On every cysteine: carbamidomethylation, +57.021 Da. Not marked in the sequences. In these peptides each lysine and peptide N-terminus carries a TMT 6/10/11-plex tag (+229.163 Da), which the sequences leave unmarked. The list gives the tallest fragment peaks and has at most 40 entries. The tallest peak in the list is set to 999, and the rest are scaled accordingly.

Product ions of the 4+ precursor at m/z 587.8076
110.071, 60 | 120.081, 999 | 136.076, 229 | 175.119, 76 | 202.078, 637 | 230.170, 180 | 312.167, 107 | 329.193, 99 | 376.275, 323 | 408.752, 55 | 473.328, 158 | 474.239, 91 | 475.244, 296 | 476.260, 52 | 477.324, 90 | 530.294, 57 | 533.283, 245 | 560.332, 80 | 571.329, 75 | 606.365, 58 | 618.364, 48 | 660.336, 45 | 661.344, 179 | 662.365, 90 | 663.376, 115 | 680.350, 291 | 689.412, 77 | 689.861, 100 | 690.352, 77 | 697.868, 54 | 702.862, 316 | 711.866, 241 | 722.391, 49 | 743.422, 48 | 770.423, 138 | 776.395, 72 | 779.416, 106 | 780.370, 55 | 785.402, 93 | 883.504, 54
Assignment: DKNENDFTFVFGFPGR
Confidence: 0.99
Modified residues: only the fixed ones
Formula: C103[13C]8H160N24[15N]2O30
Precursor mass error: +0.4 ppm
Bond coverage: 10 of 15
Observed mass: 2347.201 Da
Labelled peaks: F immonium 120.081, y1 175.119, intact tag 230.170, y3-NH3 312.167, y3 329.193, b3²⁺ 408.752, y4 476.260, b5²⁺ 530.294, y5 533.283, b7²⁺ 661.344, y6 680.350, b8-H2O²⁺ 702.862, b8²⁺ 711.866, b9-H2O²⁺ 776.395, y7 779.416, b9²⁺ 785.402

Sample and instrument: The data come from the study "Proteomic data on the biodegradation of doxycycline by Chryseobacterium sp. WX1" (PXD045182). The sample originates from Chryseobacterium sp. P567. Proteins were subjected to digestion with trypsin. The measurements used Orbitrap Exploris 480 as the mass spectrometer and HCD for fragmentation.